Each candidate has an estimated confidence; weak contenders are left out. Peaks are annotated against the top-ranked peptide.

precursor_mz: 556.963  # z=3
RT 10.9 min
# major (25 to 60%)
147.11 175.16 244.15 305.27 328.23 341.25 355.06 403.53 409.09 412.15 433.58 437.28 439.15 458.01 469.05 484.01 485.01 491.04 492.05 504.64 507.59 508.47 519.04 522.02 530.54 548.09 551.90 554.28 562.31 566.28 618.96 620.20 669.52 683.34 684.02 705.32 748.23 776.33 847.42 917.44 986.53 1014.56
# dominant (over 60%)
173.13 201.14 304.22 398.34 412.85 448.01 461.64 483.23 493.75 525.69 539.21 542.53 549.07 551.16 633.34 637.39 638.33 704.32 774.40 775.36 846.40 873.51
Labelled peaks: 175.16 y1 +R, 304.22 y2 +E, 562.31 y4 +EE, 633.34 y5 +A, 704.32 y6 +A, 775.36 y7 +A, 846.40 y8 +A, 917.44 y9 +A, 1014.56 y10 +P, 328.23 b6(2+), 448.01 b9(2+) +PAA, 519.04 b11(2+) +AA, 618.96 b13(2+) +AE, 683.34 b14(2+) +E, 483.23 b4 or b10(2+), 554.28 b12(2+) or b5, 551.16 parent-H2O(3+), 705.32 y6+i, 776.33 y7+i, 847.42 y8+i
Candidate peptides:
- RRAVATPAAAAAEEER (prob. 99%)
Formula: C68H117N25O24; Matched intensity: 33%; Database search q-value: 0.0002; Organism: Mus musculus; Precursor neutral mass: 1667.867 Da; Residues the ladder does not order: R1-T6

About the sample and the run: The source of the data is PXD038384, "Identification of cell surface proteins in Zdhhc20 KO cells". Material from Mus musculus was analysed. Enzymatic digestion was performed using trypsin. Mass spectrometer Orbitrap Fusion Lumos, fragmentation HCD. Fragments were measured at unit resolution, so match them within 0.5 m/z.